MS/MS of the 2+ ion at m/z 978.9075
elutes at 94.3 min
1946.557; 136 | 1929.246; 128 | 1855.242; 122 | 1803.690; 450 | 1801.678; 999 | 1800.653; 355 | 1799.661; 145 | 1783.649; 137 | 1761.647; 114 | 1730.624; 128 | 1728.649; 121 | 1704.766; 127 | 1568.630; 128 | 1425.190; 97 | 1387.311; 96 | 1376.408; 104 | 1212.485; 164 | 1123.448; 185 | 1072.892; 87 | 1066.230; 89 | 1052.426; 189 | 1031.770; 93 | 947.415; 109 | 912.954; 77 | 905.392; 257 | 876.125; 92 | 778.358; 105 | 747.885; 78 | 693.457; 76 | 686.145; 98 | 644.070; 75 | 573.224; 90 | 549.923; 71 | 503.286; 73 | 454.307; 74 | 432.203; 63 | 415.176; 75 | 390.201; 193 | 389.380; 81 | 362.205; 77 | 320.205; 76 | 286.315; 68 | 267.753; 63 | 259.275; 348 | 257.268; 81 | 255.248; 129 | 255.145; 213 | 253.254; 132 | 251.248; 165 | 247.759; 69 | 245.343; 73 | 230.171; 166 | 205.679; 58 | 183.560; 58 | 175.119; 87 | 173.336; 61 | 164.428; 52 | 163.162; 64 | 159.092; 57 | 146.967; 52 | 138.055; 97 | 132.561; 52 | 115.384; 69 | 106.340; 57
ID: (+229.16)-C(+57.02)LC(+57.02)NC(+57.02)DASWEC(+57.02)PR (prob. 0.99)
Formula: C75[13C]4H122N23[15N]O26S4; Calculated mass: 1955.7949 Da; Error: +2.8 ppm; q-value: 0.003; Protein: Uncharacterized protein (MGAL_10B054671, A0A8B6E647); Organism: Mytilus galloprovincialis; Order not shown by the fragments: C3-D6, S8-E10, C11-P12
Peak labels: 905.392 is y7; 255.145 is y2-NH3; 390.201 is b1; 1052.426 is b6; 1123.448 is b7; 230.171 is tag ion; 175.119 is y1; 362.205 is a1; 415.176 is y3-NH3; 503.286 is b2; 432.203 is y3; 159.092 is imm W

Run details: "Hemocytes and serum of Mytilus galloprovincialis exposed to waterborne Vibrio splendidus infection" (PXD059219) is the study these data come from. The sample derives from Mytilus galloprovincialis. Digestion enzyme: trypsin. Mass spectrometer used: LTQ Orbitrap Elite.